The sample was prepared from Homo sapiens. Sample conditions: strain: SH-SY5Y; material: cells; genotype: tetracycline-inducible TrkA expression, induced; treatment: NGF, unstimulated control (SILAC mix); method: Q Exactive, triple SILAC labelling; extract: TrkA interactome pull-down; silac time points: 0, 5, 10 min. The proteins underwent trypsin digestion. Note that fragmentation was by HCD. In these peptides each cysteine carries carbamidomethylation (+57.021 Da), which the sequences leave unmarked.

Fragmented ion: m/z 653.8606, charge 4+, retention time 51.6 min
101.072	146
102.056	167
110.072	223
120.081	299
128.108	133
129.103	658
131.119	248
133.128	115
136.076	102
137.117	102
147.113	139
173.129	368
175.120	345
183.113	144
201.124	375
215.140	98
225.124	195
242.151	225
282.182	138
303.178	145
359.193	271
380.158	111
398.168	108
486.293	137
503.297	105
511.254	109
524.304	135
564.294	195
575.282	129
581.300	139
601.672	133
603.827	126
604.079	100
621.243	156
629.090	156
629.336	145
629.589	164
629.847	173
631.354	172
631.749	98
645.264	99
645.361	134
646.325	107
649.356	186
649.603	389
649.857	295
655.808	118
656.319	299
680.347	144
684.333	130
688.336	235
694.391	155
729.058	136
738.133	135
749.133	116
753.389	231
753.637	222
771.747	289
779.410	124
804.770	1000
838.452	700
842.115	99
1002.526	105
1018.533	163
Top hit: VTVQEREAEALKQKELEQEAKR
Confidence: strong
Modified residues: none; Theoretical neutral mass: 2611.3929 Da; Precursor mass error: +7.8 ppm; Protein match: Microfibrillar-associated protein 1 (MFAP1, P55081); Protein's organism: Homo sapiens; Residues whose order the peaks leave open: E5-E9, A10-K12, Q13-K14, E15-E17, E19-K21
Peak assignments: 804.770 [y20^3] | 838.452 [y21^3] | 649.603 [precursor-17^4] | 201.124 [b2] | 173.129 [a2] | 175.120 [y1] | 649.857 [precursor-17^4 M+1] | 771.747 [y19^3] | 649.356 [precursor-18^4] | 629.847 [y10^2] | 631.354 [y5] | 102.056 [immonium E] | 629.589 [y21^4 M+2] | 629.090 [y21^4] | 101.072 [immonium Q] | 629.336 [y21^4 M+1] | 183.113 [b2-18] | 282.182 [b3-18] | 729.058 [y18^3] | 524.304 [y13^3] | 603.827 [y20^4] | 503.297 [y4] | 1002.526 [y8] | 604.079 [y20^4 M+1]